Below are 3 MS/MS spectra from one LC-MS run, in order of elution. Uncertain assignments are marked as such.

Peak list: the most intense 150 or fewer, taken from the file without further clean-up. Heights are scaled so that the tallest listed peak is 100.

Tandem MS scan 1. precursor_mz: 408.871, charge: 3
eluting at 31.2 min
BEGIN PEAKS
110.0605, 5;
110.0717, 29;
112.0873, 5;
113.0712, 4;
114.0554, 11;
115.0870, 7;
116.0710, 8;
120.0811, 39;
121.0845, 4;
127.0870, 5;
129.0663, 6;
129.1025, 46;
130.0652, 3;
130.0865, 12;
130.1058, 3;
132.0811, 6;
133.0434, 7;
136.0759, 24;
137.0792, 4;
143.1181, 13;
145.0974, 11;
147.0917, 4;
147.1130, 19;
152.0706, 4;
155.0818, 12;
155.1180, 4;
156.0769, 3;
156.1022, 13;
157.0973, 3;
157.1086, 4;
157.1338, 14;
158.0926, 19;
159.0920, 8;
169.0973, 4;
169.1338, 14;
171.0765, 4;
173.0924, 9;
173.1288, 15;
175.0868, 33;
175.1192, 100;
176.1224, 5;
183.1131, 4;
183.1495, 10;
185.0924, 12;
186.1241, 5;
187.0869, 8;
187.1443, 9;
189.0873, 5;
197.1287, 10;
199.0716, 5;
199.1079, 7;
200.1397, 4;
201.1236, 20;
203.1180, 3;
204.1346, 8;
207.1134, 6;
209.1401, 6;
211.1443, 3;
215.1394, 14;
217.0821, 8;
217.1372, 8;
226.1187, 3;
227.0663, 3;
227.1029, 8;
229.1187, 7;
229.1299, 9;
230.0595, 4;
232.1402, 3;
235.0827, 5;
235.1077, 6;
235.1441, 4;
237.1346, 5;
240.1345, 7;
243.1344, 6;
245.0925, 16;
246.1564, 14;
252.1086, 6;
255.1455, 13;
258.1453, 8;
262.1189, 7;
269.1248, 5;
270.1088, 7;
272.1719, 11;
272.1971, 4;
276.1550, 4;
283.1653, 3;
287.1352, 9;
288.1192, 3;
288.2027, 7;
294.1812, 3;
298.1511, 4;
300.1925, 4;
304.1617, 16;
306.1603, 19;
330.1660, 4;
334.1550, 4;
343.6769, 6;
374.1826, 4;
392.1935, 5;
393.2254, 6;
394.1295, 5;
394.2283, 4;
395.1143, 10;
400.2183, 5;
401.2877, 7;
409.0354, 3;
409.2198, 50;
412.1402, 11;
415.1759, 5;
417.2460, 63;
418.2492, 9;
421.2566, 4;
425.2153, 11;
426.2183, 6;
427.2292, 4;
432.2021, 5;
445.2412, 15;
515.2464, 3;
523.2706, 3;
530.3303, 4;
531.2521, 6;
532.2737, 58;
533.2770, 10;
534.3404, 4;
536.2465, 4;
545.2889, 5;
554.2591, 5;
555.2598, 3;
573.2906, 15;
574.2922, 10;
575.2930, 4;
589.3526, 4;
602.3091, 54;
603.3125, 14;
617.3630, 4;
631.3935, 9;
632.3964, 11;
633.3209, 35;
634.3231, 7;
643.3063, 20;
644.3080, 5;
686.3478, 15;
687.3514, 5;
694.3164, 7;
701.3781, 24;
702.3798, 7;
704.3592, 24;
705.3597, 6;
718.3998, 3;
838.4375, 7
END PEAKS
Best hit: none found
Observed mass: 1223.591 Da

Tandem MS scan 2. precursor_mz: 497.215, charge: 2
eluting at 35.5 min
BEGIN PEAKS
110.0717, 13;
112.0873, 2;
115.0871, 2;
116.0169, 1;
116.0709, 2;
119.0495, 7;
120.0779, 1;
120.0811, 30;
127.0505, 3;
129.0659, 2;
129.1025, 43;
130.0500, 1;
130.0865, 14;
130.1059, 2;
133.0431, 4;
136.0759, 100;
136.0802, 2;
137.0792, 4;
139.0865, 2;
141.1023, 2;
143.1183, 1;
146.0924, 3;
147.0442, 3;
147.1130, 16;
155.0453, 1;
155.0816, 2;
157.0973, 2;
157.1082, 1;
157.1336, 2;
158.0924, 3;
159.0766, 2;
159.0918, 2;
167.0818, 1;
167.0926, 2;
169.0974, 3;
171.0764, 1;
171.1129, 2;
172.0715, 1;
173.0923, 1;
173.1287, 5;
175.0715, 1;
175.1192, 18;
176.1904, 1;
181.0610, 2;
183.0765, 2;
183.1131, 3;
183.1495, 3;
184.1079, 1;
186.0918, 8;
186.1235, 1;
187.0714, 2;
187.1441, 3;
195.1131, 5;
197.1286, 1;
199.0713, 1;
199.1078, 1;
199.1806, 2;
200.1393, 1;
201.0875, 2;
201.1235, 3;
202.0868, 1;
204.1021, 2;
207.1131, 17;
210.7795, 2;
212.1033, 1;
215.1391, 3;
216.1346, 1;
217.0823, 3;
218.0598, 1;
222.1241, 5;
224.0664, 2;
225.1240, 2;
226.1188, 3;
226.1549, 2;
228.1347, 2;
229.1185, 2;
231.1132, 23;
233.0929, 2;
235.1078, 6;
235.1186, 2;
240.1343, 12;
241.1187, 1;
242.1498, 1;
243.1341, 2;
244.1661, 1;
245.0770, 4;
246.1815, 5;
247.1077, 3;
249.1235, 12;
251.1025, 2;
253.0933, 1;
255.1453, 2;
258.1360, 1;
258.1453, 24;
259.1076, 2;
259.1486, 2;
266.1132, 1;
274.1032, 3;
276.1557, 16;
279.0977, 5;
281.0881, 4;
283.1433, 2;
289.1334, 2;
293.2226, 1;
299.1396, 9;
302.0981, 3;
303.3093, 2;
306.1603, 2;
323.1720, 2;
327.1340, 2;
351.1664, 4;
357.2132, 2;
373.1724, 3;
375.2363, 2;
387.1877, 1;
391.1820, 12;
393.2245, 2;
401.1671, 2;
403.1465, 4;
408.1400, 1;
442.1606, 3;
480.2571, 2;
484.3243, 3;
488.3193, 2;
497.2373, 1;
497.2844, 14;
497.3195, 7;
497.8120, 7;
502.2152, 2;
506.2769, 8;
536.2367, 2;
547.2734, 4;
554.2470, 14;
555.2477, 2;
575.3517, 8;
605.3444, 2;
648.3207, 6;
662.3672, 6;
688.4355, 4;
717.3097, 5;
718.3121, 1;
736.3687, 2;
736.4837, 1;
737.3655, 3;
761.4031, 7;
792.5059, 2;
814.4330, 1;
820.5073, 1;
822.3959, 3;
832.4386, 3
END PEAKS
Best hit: EFYYDEK (90%)
Mods: none; Theoretical neutral mass: 992.4127 Da; Backbone bonds with an ion: 5 of 6; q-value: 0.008; Source protein: V-type proton ATPase subunit C 2 (Atp6v1c2, Q99L60); Protein positions: 249-255; Species: Mus musculus; Observed mass: 992.415 Da
Annotated peaks: imm F (120.0811), y1-H2O (129.1025), y1-NH3 (130.0865), y1-H2O 13C (130.1059), imm Y (136.0759), imm Y 13C (137.0792), y1 (147.1130), a2 (249.1235), y2-H2O (258.1453), b2-H2O (259.1076), y2-H2O 13C (259.1486), y2 (276.1557), y3-H2O (373.1724), y3 (391.1820), YDE internal (408.1400), YYD internal (442.1606), y4-H2O (536.2367), y4 (554.2470), y4 13C (555.2477), y5 (717.3097), y5 13C (718.3121)

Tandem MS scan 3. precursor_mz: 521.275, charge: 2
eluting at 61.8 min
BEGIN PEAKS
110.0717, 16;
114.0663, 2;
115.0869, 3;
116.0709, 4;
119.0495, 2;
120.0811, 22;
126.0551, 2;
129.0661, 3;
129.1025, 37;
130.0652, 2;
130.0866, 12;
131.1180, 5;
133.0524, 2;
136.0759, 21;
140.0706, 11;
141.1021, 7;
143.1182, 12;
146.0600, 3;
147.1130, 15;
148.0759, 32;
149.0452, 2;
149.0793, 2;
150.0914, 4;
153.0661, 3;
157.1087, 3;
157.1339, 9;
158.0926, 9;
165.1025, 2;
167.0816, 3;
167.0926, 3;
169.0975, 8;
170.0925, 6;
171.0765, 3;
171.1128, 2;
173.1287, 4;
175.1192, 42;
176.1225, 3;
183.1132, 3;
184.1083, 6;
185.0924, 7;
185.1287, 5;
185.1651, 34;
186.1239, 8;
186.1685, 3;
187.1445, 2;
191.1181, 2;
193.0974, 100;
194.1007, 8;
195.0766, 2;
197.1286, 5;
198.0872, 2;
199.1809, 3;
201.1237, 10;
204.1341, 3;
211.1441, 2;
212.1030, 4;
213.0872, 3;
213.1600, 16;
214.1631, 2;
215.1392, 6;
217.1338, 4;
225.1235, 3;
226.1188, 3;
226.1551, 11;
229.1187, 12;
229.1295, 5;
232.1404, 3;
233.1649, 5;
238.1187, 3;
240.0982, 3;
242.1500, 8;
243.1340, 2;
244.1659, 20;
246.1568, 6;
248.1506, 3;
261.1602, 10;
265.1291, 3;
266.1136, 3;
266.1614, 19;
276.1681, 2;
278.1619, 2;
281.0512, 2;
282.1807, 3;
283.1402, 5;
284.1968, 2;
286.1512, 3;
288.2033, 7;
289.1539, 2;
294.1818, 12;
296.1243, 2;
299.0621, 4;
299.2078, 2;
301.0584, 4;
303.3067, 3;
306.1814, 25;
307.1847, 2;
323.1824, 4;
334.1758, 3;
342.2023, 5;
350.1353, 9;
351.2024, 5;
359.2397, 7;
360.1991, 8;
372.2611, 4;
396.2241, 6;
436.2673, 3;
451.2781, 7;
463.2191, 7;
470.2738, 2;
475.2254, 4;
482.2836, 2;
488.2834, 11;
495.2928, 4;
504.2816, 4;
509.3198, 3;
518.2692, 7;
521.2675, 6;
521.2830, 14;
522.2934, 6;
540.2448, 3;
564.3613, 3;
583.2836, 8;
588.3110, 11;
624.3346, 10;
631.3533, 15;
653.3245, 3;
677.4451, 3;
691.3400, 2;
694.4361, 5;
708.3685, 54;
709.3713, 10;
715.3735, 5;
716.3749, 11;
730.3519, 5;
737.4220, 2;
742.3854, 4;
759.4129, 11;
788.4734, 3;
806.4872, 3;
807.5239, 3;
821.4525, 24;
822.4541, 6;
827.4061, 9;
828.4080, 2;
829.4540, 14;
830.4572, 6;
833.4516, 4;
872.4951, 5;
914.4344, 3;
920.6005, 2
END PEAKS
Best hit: no reliable match
Observed mass: 1040.535 Da

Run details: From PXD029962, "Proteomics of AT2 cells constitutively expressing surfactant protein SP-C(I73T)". The sample material stems from Mus musculus. Proteomic comparison of isolated lung alveolar type 2 cells from postnatal day 21 mice. Mice carry the surfactant protein C I73T knock-in mutation, with or without AT2-specific Emc3 deletion, and are compared with controls. The aim is to see how Emc3 loss changes the proteome altered by the mutation. Enzyme used for proteolysis: trypsin. Peptides were fragmented with HCD and the spectra were recorded on Q Exactive HF.